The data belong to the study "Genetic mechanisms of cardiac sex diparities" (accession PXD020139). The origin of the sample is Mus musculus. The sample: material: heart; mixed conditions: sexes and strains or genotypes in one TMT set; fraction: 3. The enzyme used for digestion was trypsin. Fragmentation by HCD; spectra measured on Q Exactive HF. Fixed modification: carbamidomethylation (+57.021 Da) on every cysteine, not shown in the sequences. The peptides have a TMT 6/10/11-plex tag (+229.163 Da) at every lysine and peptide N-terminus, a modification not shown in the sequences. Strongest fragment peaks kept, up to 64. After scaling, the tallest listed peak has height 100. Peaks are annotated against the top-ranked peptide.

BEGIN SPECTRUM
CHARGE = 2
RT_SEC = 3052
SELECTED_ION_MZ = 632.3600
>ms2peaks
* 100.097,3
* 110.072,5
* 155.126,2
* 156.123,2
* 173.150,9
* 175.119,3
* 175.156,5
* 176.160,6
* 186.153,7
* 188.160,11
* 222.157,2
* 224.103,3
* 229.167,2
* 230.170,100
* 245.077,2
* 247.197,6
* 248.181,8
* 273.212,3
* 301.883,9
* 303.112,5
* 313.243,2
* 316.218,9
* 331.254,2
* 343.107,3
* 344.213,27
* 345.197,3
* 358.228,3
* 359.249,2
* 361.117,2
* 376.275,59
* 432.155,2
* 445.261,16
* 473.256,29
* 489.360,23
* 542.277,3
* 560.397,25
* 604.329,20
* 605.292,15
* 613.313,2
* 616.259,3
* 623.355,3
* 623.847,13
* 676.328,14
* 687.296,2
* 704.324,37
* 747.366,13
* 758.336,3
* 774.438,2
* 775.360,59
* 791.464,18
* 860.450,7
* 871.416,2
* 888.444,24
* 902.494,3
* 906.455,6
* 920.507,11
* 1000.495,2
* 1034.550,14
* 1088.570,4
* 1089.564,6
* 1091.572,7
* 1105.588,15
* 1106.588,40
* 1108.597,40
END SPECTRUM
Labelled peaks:
ion	m/z
y1+ +K	376.275
y2+ +I	489.360
y3+ +A	560.397
y4++ +A	316.218
y5+ +C	791.464
y6+ +E	920.507
b1+ +N	344.213
b2+ +E	473.256
b4+ +CA	704.324
b5+ +A	775.360
b6+ +I	888.444
y1-NH3+	359.249
y5-NH3+	774.438
y6-H2O+	902.494
b3-NH3+	616.259
b4-NH3+	687.296
b5-NH3+	758.336
b6-NH3+	871.416
a2+	445.261
a3+	605.292
a4+	676.328
a5+	747.366
a6+	860.450
prec-H2O++	623.355
prec-NH3++	623.847
CAA internal	303.112
ECA-H2O internal	343.107
ECA internal	361.117
ECAA internal	432.155
intact tag	230.170
Best hit: NECAAIK
Confidence: firm
Could also be: nothing close
PTMs: only the fixed ones | Formula: C48[13C]8H96N12[15N]2O16S | Calculated monoisotopic mass: 1262.7059 Da | Precursor mass error: -0.3 ppm | Explained intensity: 67% | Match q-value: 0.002 | Source protein: Histone-lysine N-methyltransferase Smyd1 (Smyd1, P97443) | Organism: Mus musculus